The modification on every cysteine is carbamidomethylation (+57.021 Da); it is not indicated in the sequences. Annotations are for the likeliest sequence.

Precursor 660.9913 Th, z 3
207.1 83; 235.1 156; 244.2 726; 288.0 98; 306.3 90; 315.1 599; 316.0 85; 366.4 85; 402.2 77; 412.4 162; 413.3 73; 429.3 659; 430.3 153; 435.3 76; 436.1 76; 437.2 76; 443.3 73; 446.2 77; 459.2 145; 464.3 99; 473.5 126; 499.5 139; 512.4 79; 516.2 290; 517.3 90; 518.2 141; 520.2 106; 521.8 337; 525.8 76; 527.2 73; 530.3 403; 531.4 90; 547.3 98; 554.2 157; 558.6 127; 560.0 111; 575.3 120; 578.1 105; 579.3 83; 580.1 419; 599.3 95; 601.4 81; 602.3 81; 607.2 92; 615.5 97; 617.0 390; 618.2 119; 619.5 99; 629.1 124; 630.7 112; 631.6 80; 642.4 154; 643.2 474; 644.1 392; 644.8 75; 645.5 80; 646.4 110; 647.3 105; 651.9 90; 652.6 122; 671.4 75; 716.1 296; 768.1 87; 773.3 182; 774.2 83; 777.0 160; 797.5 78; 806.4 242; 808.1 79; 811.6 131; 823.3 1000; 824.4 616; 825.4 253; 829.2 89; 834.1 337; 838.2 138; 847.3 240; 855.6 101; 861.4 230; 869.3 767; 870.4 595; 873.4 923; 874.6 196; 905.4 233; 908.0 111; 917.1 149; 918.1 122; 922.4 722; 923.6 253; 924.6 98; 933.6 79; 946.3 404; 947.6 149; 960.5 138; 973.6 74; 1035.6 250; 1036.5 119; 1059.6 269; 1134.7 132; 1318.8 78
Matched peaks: 244.2 = y2 +PK, 315.1 = y3 +A, 429.3 = y4 +N, 516.2 = y5 +S, 823.3 = y7 +CF, 922.4 = y8 +V, 1035.6 = y9 +L, 518.2 = y9++, 1134.7 = y10 +V, 847.3 = b8, 946.3 = b9 +V, 1059.6 = b10 +L, 580.1 = b11++ +V, 1318.8 = b12 +C, 777.0 = b14++ +FS, 834.1 = b15++ +N, 869.3 = b16++ +A, 806.4 = y7-NH3, 905.4 = y8-NH3, 643.2 = b6-H2O, 530.3 = b10++ or b5, 430.3 = y4 isotope, 517.3 = y5 isotope, 824.4 = y7 isotope, 923.6 = y8 isotope, 1036.5 = y9 isotope
Best match: GSRDNMSVVLVCFSNAPK, very high, 99%
Modifications: only the fixed ones
Theoretical neutral mass: 1979.9557 Da
Error: -1.8 ppm
Precursor neutral mass: 1979.952 Da
Order taken from the database: G1-V8, P17-K18

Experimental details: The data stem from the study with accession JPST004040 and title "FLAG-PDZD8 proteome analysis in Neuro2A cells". Species: Mus musculus. Experimental condition: strain: Neuro2A; material: cells; extract: anti-FLAG immunoprecipitate, SDS-PAGE gel. Proteolysis: trypsin. These spectra were measured on LTQ Orbitrap. Expect fragment mass errors of up to 0.5 m/z.